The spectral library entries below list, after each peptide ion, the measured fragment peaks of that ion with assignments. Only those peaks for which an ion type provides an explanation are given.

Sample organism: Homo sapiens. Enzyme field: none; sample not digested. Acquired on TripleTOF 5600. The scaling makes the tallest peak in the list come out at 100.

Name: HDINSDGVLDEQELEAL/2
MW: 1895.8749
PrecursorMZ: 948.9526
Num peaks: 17
110.071 16 Imm-H
203.136 24 y(2)
253.095 48 b(2)
314.169 16 y(3)-H2O
348.177 16 b(3)-H2O
373.141 17 internal DEQ
598.258 16 b(11)²⁺
664.276 21 b(6)-H2O
682.279 17 b(6)
739.300 28 b(7)
838.369 100 b(8)
951.458 64 b(9)
1066.474 26 b(10)
1195.503 26 b(11)
1323.580 16 b(12)
1452.626 83 b(13)
1565.720 15 b(14)
Est. probability: 0.99

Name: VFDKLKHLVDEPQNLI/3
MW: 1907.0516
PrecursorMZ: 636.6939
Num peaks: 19
219.147 30 a(2)
245.189 32 y(2)
247.145 19 b(2)
340.156 19 internal PQN
362.167 24 b(3)
603.350 23 b(5)
731.459 18 b(6)
775.416 93 b(13)²⁺
823.934 34 b(14)-NH3²⁺
832.444 100 b(14)²⁺
850.491 26 b(7)-H2O
981.584 23 b(8)
1080.652 22 b(9)
1195.686 19 b(10)
1324.734 42 b(11)
1421.755 35 b(12)
1549.847 65 b(13)
1663.862 65 b(14)
1776.965 76 b(15)
Est. probability: 0.99